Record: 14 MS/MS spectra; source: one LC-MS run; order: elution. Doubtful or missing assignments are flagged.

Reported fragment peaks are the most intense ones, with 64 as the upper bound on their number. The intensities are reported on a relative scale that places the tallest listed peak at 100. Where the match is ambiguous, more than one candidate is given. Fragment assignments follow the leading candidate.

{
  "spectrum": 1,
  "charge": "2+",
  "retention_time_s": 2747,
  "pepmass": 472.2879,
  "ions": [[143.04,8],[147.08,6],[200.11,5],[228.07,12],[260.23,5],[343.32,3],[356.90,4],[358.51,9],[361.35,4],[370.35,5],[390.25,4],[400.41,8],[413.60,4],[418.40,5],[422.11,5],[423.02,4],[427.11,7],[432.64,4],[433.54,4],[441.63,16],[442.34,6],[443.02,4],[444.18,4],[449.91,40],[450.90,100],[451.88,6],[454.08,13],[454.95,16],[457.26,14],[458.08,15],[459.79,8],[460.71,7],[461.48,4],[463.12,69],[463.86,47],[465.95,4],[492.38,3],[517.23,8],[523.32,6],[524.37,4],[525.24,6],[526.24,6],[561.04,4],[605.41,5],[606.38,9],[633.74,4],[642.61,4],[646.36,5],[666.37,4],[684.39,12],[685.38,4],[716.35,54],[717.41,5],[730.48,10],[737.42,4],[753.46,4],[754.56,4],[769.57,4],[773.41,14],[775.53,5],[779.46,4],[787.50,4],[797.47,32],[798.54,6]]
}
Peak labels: no ion series assigned
Likeliest peptide: none found

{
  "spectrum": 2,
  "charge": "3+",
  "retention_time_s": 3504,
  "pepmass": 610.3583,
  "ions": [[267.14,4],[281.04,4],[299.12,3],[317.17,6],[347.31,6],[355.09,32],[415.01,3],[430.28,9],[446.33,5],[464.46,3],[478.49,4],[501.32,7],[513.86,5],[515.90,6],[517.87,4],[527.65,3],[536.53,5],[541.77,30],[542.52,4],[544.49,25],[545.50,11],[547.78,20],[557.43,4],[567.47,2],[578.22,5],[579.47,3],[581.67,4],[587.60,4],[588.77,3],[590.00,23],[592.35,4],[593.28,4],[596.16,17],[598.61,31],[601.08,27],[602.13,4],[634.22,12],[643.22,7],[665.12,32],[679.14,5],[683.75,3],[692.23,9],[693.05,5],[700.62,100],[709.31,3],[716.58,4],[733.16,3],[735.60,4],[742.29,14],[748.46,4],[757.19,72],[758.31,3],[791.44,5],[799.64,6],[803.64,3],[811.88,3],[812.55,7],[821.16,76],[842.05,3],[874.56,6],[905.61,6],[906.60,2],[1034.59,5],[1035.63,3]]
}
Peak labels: y3 = 347.31; y4 = 446.33; y6 = 716.58; y7 = 803.64; y8 = 874.56; y9 2+ = 515.90; y10 2+ = 544.49; y11 2+ = 601.08; y12 2+ = 665.12; y13 2+ = 700.62; y14 2+ = 757.19; y15 2+ = 821.16; y15 3+ = 547.78; b3 = 317.17; b4 = 430.28; b5 = 501.32; b9 2+ = 478.49; b10 2+ = 513.86; b11 2+ = 557.43; b14 2+ = 742.29; b16 2+ = 842.05; b12-H2O 2+ or b12-NH3 2+ = 634.22; b13 2+ or y13-NH3 2+ = 692.23
Likeliest peptide: STQIAQLGRASK[Carbamyl]VVVTK (prob. 0.90)
Backbone bonds with an ion: 13 of 16; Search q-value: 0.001; Protein match: Chaperonin GroEL (groEL, P28598); Protein positions: 309-325; Protein's organism: Bacillus subtilis

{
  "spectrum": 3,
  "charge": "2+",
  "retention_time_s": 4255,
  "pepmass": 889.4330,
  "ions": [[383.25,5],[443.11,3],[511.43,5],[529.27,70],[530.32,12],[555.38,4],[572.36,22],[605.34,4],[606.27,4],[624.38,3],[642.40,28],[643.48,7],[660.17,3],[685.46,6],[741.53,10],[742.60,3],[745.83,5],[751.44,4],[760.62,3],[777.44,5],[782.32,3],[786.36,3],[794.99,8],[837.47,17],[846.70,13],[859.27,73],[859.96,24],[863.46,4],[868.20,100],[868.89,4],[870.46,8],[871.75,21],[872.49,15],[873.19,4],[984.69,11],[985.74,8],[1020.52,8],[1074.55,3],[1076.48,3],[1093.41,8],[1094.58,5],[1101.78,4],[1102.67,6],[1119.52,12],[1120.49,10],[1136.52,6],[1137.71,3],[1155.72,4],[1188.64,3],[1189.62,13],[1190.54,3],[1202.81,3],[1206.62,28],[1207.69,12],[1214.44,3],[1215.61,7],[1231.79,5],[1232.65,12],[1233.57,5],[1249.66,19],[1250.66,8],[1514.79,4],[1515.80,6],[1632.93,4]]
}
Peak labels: y5 = 529.27; y6 = 642.40; y7 = 741.53; y8 = 870.46; y9 = 984.69; y10 = 1155.72; y11 2+ = 660.17; b9 = 1136.52; b10 = 1249.66; y5-H2O = 511.43; y6-H2O = 624.38; y14-NH3 = 1632.93; b4-NH3 = 443.11; b5-H2O = 605.34; b6-NH3 = 777.44; b8-NH3 = 1020.52; b9-NH3 = 1119.52; b10-H2O = 1231.79; b10-NH3 = 1232.65; b13-H2O = 1514.79; b13-NH3 = 1515.80; y5 isotope = 530.32; y6 isotope = 643.48; y7 isotope = 742.60; y9 isotope = 985.74; b9-NH3 isotope = 1120.49; b10-NH3 isotope = 1233.57; b10 isotope = 1250.66
Likeliest peptide: QSDEYK[Carbamyl]NEVLPADVK (prob. 0.90)
Backbone bonds with an ion: 7 of 14; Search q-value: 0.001; Protein match: Transketolase (tkt, P45694); Protein positions: 594-608; Protein's organism: Bacillus subtilis

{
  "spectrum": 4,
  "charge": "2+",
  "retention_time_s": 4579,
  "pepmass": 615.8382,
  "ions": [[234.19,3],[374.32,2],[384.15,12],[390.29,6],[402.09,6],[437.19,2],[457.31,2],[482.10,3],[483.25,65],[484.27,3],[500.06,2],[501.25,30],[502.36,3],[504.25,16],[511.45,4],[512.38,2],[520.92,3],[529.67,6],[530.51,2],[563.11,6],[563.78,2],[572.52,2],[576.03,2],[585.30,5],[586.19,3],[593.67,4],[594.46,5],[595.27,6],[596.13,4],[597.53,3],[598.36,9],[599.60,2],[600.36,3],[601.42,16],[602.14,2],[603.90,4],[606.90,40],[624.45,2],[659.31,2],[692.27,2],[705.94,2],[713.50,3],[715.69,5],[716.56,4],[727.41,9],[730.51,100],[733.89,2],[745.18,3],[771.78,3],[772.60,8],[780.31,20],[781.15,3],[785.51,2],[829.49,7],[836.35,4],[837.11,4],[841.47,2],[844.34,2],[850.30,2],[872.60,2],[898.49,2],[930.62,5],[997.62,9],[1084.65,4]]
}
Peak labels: y2 = 234.19; y4 = 390.29; y5 = 504.25; y7 = 730.51; y8 = 829.49; y9 = 930.62; b3 = 402.09; b4 = 501.25; b6 = 727.41; b7 = 841.47; b8 = 898.49; b9 = 997.62; b10 = 1084.65; y6-NH3 = 600.36; y7-NH3 = 713.50; b3-H2O = 384.15; b4-H2O = 483.25; parent-H2O 2+ = 606.90; b4 isotope = 502.36
Likeliest peptide: [Carbamyl]-EQTVIINGVSK (prob. 0.90)
Backbone bonds with an ion: 8 of 10; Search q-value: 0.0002; Protein match: Aspartate aminotransferase (aspB, P53001); Protein positions: 227-237; Protein's organism: Bacillus subtilis

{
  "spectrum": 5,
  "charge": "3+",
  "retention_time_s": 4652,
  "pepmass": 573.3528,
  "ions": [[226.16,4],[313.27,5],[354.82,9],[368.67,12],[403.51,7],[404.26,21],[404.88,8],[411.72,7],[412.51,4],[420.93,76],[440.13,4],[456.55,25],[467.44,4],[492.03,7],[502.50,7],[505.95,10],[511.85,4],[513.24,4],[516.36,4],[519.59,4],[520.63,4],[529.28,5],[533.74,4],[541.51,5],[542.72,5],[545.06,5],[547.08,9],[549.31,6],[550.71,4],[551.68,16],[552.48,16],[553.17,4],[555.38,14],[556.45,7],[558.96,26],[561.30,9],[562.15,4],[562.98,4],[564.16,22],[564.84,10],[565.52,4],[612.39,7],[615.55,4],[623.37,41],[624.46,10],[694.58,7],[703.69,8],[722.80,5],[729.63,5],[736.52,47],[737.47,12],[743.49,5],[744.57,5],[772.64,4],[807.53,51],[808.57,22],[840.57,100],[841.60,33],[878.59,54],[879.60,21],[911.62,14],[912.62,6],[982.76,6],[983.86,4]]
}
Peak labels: y4 = 502.50; y5 = 615.55; y6 = 743.49; y7 = 840.57; y7 2+ = 420.93; y8 = 911.62; y8 2+ = 456.55; y9 = 982.76; y9 2+ = 492.03; y14 2+ = 703.69; b2 = 313.27; b4 = 467.44; b6 = 623.37; b7 = 736.52; b7 2+ = 368.67; b8 = 807.53; b8 2+ = 404.26; b9 = 878.59; b5-NH3 = 549.31; b6 isotope = 624.46; b7 isotope = 737.47; b8 isotope = 808.57; y7 isotope = 841.60; b9 isotope = 879.60; y8 isotope = 912.62; y9 isotope = 983.86
Likeliest peptide: [Carbamyl]-LRPGVGLAAPQINIKK (prob. 0.85)
Backbone bonds with an ion: 9 of 15; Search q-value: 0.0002; Protein match: Peptide deformylase 2 (defB, Q45495); Protein positions: 55-70; Protein's organism: Bacillus subtilis

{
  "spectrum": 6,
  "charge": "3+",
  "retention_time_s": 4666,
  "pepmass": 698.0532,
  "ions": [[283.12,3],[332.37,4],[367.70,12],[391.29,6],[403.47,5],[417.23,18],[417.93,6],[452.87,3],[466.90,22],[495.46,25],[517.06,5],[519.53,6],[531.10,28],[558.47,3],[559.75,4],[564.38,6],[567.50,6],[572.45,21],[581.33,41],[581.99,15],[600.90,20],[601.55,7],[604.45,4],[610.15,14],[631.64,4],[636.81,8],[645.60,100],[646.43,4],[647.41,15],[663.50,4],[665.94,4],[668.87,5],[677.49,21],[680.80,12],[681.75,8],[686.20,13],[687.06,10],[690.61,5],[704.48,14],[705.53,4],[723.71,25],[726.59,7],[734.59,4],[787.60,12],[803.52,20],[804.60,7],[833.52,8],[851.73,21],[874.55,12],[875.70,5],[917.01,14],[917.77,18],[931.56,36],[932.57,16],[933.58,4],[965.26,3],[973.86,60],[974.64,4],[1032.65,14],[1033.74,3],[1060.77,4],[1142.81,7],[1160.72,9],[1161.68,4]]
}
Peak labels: y3 = 391.29; y5 = 647.41; y6 = 704.48; y7 = 803.52; y8 = 874.55; y9 = 931.56; y10 = 1032.65; y10 2+ = 517.06; y12 = 1160.72; b5 = 564.38; b6 = 663.50; b6 2+ = 332.37; b7 = 734.59; b7 2+ = 367.70; b8 2+ = 417.23; b9 2+ = 466.90; b10 2+ = 495.46; b11 = 1060.77; b11 2+ = 531.10; b13 2+ = 610.15; b14 2+ = 645.60; b16 2+ = 723.71; b17 2+ = 787.60; b18 2+ = 851.73; b19 2+ = 917.01; b20 2+ = 973.86; b13-H2O 2+ = 600.90; y6 isotope = 705.53; y7 isotope = 804.60; y8 isotope = 875.70; y10 isotope = 1033.74
Likeliest peptide: [Carbamyl]-GRGLHVAVVGATGAVGQQMLK (prob. 0.80)

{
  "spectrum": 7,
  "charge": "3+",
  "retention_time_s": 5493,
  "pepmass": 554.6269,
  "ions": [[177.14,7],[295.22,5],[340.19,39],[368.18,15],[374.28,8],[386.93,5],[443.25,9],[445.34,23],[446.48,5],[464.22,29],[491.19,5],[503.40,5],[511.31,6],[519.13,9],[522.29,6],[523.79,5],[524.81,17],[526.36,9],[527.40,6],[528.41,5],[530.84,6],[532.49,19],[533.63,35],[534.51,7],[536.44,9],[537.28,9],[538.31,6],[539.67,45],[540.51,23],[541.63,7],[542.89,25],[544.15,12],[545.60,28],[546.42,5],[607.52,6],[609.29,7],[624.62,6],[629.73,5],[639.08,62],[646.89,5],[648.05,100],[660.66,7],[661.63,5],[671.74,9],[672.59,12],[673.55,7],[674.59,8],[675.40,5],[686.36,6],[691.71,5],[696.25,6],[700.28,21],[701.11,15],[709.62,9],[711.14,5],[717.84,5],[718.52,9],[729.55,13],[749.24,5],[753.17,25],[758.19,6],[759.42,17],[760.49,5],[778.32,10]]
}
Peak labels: y4 = 374.28; y5 = 445.34; y7 = 672.59; y8 = 759.42; y11 2+ = 530.84; y13 2+ = 648.05; y14 2+ = 729.55; b2 = 368.18; b10 2+ = 609.29; y13-H2O 2+ = 639.08; b7-H2O 2+ = 443.25; a1 = 177.14; a2 = 340.19; y5 isotope = 446.48; y8 isotope = 760.49
Likeliest peptide: [Carbamidomethyl]-FYPHTSISNLAGIGK (prob. 0.75)

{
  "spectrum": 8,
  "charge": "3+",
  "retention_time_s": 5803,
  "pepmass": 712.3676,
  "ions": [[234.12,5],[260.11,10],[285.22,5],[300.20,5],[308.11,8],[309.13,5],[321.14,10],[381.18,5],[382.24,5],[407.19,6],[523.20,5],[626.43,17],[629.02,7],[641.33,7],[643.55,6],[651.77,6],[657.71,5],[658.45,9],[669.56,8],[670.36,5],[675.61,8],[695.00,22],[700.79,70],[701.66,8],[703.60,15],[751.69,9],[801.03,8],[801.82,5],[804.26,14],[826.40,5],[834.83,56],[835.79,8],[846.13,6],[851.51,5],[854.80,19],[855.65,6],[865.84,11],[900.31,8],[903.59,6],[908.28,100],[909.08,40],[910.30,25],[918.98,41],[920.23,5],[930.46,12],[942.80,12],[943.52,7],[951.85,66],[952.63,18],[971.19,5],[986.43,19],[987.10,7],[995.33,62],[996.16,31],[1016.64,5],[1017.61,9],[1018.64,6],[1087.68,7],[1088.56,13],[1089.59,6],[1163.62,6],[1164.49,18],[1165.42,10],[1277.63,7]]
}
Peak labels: y2 = 234.12; y3 = 321.14; y7 = 851.51; y12 2+ = 675.61; y15 2+ = 804.26; y16 2+ = 854.80; b2 = 300.20; b15 2+ = 834.83; b16 2+ = 908.28; b17 2+ = 951.85; b18 2+ = 995.33; b18-H2O 2+ or b18-NH3 2+ = 986.43
Likeliest peptide: WLQTGAKPSDTVRNLFSSQ (prob. 0.99)
Backbone bonds with an ion: 9 of 18; Protein match: Small ribosomal subunit protein bS16 (rpsP, P21474); Protein positions: 59-77; Protein's organism: Bacillus subtilis

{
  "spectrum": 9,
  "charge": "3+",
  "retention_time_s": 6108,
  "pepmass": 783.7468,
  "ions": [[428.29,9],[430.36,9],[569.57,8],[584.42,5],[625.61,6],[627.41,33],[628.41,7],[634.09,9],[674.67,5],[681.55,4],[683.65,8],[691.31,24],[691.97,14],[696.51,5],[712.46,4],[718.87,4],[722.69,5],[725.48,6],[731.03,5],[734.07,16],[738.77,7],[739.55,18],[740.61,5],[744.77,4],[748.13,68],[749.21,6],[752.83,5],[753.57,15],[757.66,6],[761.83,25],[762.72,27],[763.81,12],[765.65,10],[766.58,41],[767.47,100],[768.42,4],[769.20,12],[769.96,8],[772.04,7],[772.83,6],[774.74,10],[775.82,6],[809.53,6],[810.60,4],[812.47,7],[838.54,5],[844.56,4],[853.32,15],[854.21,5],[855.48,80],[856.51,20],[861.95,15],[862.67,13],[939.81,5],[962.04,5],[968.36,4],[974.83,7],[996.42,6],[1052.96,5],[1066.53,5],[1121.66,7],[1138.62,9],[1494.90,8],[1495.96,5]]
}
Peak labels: y5 = 627.41; y7 = 855.48; y7 2+ = 428.29; y8 = 968.36; b6 = 696.51; b7 = 809.53; b10 2+ = 569.57; b11 2+ = 634.09; b12 2+ = 691.31; b13 = 1494.90; b13 2+ = 748.13; b15 2+ = 861.95; y13-H2O 2+ = 761.83; b15-H2O 2+ or b15-NH3 2+ = 853.32; y5 isotope = 628.41; y7 isotope = 856.51; b13 isotope = 1495.96
Likeliest peptide: NLRLQALEQAEDLPMPK[Carbamyl]PDK (prob. 0.85)
Backbone bonds with an ion: 7 of 19; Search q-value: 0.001; Protein match: Iron-sulfur cluster assembly protein SufD (sufD, O32165); Protein positions: 29-48; Protein's organism: Bacillus subtilis

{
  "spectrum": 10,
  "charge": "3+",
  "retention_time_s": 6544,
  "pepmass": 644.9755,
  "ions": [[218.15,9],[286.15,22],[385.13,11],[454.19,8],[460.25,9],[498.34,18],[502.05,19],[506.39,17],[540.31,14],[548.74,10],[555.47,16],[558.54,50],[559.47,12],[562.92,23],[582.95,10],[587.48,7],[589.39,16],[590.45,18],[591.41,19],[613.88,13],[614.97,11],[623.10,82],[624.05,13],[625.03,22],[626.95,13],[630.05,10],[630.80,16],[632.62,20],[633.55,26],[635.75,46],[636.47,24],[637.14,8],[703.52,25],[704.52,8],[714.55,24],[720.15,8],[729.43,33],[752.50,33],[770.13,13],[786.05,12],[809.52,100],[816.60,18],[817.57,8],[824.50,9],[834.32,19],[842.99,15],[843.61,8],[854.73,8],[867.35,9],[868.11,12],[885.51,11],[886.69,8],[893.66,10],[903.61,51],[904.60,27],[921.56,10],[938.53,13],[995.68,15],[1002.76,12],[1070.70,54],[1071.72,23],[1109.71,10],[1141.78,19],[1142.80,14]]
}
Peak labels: y4 = 460.25; y5 = 589.39; y6 = 752.50; y7 = 809.52; y8 = 995.68; y8 2+ = 498.34; y9 = 1109.71; y9 2+ = 555.47; y11 2+ = 714.55; y14 2+ = 842.99; y15 2+ = 893.66; b5 = 506.39; b7 = 824.50; b8 = 938.53; b9 2+ = 562.92; b10 2+ = 591.41
Likeliest peptide: FTEGAFK[Carbamyl]NWGYELAEK (prob. 0.90)
Backbone bonds with an ion: 9 of 15; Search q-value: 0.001; Protein match: Isocitrate dehydrogenase [NADP] (icd, P39126); Protein positions: 227-242; Protein's organism: Bacillus subtilis

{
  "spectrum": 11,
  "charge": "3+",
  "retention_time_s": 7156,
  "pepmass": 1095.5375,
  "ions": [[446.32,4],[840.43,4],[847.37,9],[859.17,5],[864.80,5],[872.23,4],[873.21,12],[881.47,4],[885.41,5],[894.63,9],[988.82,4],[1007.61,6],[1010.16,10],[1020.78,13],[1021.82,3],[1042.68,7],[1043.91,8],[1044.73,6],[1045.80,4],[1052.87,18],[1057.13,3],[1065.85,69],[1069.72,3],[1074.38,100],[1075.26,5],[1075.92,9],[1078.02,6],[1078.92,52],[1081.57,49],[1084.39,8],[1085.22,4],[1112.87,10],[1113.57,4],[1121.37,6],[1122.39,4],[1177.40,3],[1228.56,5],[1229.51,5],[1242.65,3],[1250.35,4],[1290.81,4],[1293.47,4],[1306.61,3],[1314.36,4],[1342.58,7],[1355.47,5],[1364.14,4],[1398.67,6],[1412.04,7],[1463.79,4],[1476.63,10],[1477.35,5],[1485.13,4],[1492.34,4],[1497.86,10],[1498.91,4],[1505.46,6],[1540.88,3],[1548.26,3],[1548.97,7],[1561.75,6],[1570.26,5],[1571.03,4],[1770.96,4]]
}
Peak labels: y4 = 446.32; y13 = 1497.86; y15 = 1770.96; y17 2+ = 1020.78; y18 2+ = 1078.02; y21 2+ = 1242.65; b14 2+ = 894.63; b20 2+ = 1250.35; b21 2+ = 1314.36; b9-NH3 = 1113.57; b10-NH3 = 1228.56; b24-NH3 2+ = 1476.63
Likeliest peptide: [Carbamyl]-NMERLNQSNDRLC[Carbamidomethyl]IPQIDEEQVLEGLK (prob. 0.35)

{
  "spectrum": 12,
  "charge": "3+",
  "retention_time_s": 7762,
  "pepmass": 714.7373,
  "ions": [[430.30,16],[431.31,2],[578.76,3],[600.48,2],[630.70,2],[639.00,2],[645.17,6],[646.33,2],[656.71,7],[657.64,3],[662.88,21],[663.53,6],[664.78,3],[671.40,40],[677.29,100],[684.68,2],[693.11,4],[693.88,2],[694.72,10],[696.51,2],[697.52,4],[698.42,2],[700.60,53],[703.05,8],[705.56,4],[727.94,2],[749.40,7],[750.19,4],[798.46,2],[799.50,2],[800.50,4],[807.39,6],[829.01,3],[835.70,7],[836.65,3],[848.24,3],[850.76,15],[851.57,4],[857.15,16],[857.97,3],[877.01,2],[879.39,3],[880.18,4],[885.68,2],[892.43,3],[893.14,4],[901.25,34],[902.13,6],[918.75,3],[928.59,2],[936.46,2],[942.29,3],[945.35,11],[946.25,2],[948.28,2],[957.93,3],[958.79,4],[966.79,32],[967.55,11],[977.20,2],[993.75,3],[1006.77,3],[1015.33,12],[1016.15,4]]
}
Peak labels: y4 = 430.30; y16 2+ = 850.76; y17 2+ = 901.25; y18 2+ = 966.79; y19 2+ = 1015.33; y19 3+ = 677.29; b16 2+ = 857.15; y4 isotope = 431.31
Likeliest peptide: IPMTSDGLK[Carbamyl]AVRALTDLGIK (prob. 0.60); or [Carbamyl]-IPMTSDGLKAVRALTDLGIK (prob. 0.05)

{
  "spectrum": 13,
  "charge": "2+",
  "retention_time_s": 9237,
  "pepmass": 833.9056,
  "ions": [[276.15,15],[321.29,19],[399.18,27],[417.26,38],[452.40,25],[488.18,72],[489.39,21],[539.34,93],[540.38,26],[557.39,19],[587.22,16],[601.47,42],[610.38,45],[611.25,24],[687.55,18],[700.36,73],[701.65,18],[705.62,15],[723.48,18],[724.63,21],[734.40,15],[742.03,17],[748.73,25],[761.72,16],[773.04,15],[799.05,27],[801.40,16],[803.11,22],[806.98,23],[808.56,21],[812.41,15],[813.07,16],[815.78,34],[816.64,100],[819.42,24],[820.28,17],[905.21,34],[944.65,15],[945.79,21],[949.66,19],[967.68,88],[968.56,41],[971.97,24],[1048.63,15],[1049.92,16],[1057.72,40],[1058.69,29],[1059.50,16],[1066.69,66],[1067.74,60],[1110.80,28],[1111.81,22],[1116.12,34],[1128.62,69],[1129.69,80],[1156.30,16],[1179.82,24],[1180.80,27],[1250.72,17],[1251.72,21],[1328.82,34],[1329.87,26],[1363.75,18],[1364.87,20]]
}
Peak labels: y3 = 321.29; y4 = 452.40; y5 = 539.34; y6 = 610.38; y7 = 723.48; y9 = 967.68; y10 = 1066.69; y11 = 1179.82; y12 = 1250.72; y13 = 1363.75; b3 = 417.26; b4 = 488.18; b5 = 601.47; b6 = 700.36; b8 = 944.65; b9 = 1057.72; b10 = 1128.62; y10-H2O = 1048.63; b3-H2O = 399.18; a2 = 276.15; y5 isotope = 540.38; y6 isotope = 611.25; y9 isotope = 968.56; b9 isotope = 1058.69
Likeliest peptide: [Carbamidomethyl]-DMLALVDELASMSSK (prob. 0.75)

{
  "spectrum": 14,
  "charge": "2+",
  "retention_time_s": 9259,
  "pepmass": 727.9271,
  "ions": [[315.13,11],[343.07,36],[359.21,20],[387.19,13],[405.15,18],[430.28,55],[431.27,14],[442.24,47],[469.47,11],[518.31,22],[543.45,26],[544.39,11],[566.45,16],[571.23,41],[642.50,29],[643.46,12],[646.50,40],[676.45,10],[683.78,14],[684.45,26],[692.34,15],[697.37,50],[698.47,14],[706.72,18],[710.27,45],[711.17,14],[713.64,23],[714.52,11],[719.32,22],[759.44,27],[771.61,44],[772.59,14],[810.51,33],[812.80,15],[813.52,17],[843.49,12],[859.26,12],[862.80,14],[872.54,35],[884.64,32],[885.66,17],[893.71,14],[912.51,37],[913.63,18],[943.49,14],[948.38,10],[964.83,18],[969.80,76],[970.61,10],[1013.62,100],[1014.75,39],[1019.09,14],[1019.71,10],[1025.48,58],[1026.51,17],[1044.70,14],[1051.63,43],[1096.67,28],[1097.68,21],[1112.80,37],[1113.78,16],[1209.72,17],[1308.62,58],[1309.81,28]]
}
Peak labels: y3 = 359.21; y4 = 430.28; y5 = 543.45; y6 = 642.50; y7 = 771.61; y8 = 884.64; y9 = 1013.62; y10 = 1112.80; b3 = 343.07; b4 = 442.24; b5 = 571.23; b6 = 684.45; b7 = 813.52; b8 = 912.51; b9 = 1025.48; b10 = 1096.67; b11 = 1209.72; b12 = 1308.62; a3 = 315.13; y4 isotope = 431.27; y5 isotope = 544.39; y6 isotope = 643.46; y7 isotope = 772.59; y8 isotope = 885.66; b8 isotope = 913.63; y9 isotope = 1014.75; b9 isotope = 1026.51; b10 isotope = 1097.68; y10 isotope = 1113.78; b12 isotope = 1309.81
Likeliest peptide: [Carbamyl]-DALVEIEVIALVK (prob. 0.90)
Backbone bonds with an ion: 10 of 12; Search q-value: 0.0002; Protein match: 2-iminobutanoate/2-iminopropanoate deaminase (ridA, P37552); Protein positions: 113-125; Protein's organism: Bacillus subtilis

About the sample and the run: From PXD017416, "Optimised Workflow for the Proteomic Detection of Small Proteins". Sampled organism(s): Bacillus subtilis subsp. subtilis str. 168. Experimental condition: strain: 168 trp+; material: cells; extract: Lys-C digest; method: LTQ Orbitrap Elite, CID. Ion dissociation was performed by CID. Low-resolution MS/MS; allow 0.5 m/z on fragment masses.